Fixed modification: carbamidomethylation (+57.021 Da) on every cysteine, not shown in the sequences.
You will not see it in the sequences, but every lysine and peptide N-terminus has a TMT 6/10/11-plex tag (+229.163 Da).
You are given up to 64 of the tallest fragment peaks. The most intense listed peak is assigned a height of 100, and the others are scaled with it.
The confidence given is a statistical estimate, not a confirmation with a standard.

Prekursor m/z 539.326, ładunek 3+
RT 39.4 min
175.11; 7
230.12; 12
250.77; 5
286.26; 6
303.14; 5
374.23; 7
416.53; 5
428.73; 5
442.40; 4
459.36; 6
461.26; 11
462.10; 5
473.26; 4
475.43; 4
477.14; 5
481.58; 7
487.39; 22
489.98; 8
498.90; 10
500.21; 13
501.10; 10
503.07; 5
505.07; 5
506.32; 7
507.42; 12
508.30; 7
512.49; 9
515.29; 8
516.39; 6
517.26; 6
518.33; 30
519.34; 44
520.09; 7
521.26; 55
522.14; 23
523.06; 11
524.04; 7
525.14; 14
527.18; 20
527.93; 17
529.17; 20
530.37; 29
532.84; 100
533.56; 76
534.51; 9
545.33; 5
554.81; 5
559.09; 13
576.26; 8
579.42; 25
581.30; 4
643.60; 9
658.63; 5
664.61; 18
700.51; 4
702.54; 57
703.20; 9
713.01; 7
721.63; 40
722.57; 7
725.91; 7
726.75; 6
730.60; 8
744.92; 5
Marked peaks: 175.11 (y1) | 459.36 (y3) | 230.12 (y3 2+) | 515.29 (y9 2+) | 579.42 (b7 2+) | 643.60 (b8 2+) | 721.63 (b9 2+) | 533.56 (precursor-H2O 3+)
Interpretation: KTPVASDQRR
Match probability: 95%
Lower-ranked matches: none found
PTMs: only the fixed ones | Calculated mass: 1614.9571 Da | Matched intensity: 20% | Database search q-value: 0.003 | From protein: Proliferation marker protein Ki-67 (MKI67, P46013)

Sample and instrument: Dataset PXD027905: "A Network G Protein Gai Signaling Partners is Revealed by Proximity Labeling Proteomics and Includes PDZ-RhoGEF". Sample from Homo sapiens. For digestion, trypsin was used. Fragmentation: CID; instrument: Orbitrap Fusion. Expect fragment mass errors of up to 0.5 m/z.